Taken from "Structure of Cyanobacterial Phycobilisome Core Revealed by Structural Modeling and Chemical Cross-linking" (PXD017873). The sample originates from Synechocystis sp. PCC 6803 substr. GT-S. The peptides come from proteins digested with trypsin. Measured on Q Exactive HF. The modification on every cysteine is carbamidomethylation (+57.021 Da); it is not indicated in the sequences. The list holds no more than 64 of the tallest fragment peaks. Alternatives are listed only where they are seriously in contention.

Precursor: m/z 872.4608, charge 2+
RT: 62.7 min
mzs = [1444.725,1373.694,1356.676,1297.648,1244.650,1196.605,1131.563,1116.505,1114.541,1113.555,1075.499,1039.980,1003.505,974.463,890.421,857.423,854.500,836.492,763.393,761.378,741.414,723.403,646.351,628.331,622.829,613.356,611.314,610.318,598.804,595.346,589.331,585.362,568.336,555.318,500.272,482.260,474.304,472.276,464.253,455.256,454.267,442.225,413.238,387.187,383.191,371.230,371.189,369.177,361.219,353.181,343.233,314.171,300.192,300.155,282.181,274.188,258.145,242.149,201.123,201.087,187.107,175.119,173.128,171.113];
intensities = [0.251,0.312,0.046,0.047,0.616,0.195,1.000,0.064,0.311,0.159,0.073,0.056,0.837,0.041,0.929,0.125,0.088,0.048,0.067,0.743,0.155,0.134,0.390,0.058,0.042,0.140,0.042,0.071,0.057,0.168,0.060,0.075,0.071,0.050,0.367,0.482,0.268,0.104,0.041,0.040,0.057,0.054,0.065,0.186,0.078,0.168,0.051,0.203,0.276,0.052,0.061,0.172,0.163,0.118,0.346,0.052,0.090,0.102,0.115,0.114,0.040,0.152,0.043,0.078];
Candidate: LSVAEIQLEN[Deamidated]GDISVR
Assignment confidence: firm, 99%
Explained intensity: 88%
Cleavages seen: 14 of 15
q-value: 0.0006
Protein's organism: Synechocystis sp.
Measured neutral mass: 1742.907 Da
Ion assignments: y1 = 175.119, y2 = 274.188, y3 = 361.219, y4 = 474.304, y5 = 589.331, y6 = 646.351, y7 = 761.378, y8 = 890.421, y9 = 1003.505, y10 = 1131.563, y11 = 1244.650, y11 2+ = 622.829, y12 = 1373.694, y13 = 1444.725, b2 = 201.123, b3 = 300.192, b4 = 371.230, b5 = 500.272, b6 = 613.356, b7 = 741.414, b8 = 854.500, y10-H2O = 1113.555, y10-NH3 = 1114.541, y12-NH3 = 1356.676, y14-H2O 2+ = 763.393, b3-H2O = 282.181, b5-H2O = 482.260, b6-H2O = 595.346, b7-H2O = 723.403, b8-H2O = 836.492, a2 = 173.128, a4 = 343.233, a5 = 472.276, a6 = 585.362, internal-VA = 171.113, internal-SV = 187.107, internal-AE = 201.087, internal-IQ = 242.149, internal-SVA = 258.145, internal-VAE = 300.155, internal-AEI = 314.171, internal-EIQ-H2O = 353.181, internal-EIQ = 371.189, internal-SVAE = 387.187, internal-VAEI = 413.238